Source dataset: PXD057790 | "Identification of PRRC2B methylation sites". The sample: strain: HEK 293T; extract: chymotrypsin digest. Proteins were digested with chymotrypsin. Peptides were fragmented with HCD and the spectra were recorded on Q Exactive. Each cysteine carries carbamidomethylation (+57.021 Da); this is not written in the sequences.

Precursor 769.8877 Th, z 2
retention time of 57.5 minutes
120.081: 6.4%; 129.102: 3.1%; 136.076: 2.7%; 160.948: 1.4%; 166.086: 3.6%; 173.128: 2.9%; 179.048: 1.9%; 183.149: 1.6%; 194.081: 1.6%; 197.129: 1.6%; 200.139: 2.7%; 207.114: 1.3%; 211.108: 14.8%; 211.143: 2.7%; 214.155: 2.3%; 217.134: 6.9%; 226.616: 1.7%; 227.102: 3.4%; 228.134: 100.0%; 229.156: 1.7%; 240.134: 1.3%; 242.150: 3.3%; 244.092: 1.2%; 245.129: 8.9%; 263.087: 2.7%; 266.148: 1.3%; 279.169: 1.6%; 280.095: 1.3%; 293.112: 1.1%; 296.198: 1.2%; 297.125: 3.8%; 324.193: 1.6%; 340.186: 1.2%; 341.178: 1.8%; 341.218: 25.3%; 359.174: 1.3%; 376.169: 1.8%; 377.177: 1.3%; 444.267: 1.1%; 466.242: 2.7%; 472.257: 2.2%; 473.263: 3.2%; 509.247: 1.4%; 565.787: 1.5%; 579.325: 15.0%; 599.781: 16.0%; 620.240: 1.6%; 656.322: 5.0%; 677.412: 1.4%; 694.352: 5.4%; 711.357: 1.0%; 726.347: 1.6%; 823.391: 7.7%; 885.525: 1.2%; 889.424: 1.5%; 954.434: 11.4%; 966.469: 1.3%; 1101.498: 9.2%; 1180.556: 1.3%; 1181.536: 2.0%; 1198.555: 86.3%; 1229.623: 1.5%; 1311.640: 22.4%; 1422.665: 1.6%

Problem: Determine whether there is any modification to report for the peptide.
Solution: None.

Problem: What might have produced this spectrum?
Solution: VQLPFMEDLRQY
Estimated confidence: firm

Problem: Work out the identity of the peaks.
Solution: 120.081 is imm F; 136.076 is imm Y; 183.149 is int(LP-28); 200.139 is a2; 211.108 is b2-17; 211.143 is int(LP); 214.155 is int(QL-28); 217.134 is int(PF-28); 228.134 is b2; 242.150 is int(QL); 245.129 is int(PF); 293.112 is y2-17; 324.193 is b3-17; 341.218 is b3; 376.169 is int(PFM); 466.242 is y3; 579.325 is y4; 599.781 is y9^2; 620.240 is int(PFMED); 656.322 is y10^2; 694.352 is y5; 823.391 is y6; 954.434 is y7; 1101.498 is y8; 1181.536 is y9-17; 1198.555 is y9; 1229.623 is b10; 1311.640 is y10; 1422.665 is y11-17

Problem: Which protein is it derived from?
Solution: X-ray repair cross-complementing protein 5 (XRCC5, P13010), residues 422 to 433.

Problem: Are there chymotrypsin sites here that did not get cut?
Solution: The chain stayed uncut after F5 and L9, which makes 2.

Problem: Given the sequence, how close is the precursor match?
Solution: Compared with the calculated m/z (769.8872), the error amounts to +0.6 ppm.

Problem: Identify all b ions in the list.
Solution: b2, b3 and b10.